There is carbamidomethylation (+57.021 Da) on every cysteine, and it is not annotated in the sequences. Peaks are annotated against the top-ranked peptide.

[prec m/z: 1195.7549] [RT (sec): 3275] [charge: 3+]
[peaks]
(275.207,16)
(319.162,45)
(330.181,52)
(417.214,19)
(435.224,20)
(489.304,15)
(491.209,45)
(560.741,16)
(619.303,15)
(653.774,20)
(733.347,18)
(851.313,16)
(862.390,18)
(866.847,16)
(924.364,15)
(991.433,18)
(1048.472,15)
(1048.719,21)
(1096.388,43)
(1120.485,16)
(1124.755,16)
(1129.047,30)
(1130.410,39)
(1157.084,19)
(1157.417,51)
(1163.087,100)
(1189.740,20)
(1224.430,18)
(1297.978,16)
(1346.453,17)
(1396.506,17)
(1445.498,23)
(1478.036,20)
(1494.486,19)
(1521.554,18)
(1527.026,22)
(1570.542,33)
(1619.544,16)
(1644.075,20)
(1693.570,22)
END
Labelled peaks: 319.162 is y3; 491.209 is y5; 619.303 is y6; 733.347 is y7; 862.390 is y8; 991.433 is y9; 1120.485 is y10; 560.741 is y10++; 653.774 is y12++; 851.313 is y15++; 1224.430 is y21++; 1346.453 is y23++; 1494.486 is y25++; 1619.544 is y27++; 1129.047 is y28+++; 435.224 is b4; 866.847 is y16-H3PO4++; 924.364 is y17-H3PO4++; 1445.498 is y25-H3PO4++; 1527.026 is y26-H3PO4++; 1570.542 is y27-H3PO4++; 1644.075 is y28-H3PO4++; 330.181 is b3-H2O; 417.214 is b4-H2O; 1163.087 is parent-H3PO4+++; 1189.740 is parent-H2O+++
Rank 1: VTFSYS(+79.97)EDEDEEEDES(+79.97)NNGEEEENKGDGDK
Conf.: 98%
Modifications: phosphorylation on S6 and phosphorylation on S16; Formula: C136H199N35O75P2; Precursor mass error: +3.3 ppm

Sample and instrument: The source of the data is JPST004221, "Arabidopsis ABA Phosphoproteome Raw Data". The sample originates from Arabidopsis thaliana. Conditions of this sample: strain: Col-0; genotype: wild type; material: root; treatment: abscisic acid (ABA); dose: 50 µM; time: 0 min; extract: phosphopeptide enrichment (HAMMOC). Protease for the digest: trypsin. The instrument was Q Exactive, and the fragmentation method was HCD.